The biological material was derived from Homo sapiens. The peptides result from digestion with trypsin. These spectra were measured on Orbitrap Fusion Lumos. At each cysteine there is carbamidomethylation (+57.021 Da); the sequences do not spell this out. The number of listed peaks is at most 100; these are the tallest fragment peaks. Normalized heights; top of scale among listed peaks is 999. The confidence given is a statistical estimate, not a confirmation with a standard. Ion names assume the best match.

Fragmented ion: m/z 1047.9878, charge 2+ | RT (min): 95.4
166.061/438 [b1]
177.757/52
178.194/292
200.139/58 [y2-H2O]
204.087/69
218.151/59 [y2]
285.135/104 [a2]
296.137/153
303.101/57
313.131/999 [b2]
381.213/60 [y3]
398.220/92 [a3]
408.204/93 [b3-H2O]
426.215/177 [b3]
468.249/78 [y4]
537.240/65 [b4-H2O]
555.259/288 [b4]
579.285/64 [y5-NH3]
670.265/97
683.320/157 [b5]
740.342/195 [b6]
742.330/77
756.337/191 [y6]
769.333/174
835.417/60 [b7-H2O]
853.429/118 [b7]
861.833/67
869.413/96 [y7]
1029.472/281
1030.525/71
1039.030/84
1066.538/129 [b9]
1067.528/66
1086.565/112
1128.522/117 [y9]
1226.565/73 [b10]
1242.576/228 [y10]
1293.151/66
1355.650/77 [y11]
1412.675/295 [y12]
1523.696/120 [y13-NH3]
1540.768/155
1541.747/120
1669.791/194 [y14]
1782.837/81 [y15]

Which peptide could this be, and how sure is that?
[Formyl]-HFIEQGINVCLCQSYAK
Probability correct: 0.90

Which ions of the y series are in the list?
y2, y3, y4, y6, y7, y9, y10, y11, y12, y14 and y15.

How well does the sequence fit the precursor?
The error is -2.5 ppm relative to the theoretical m/z of 1047.9904.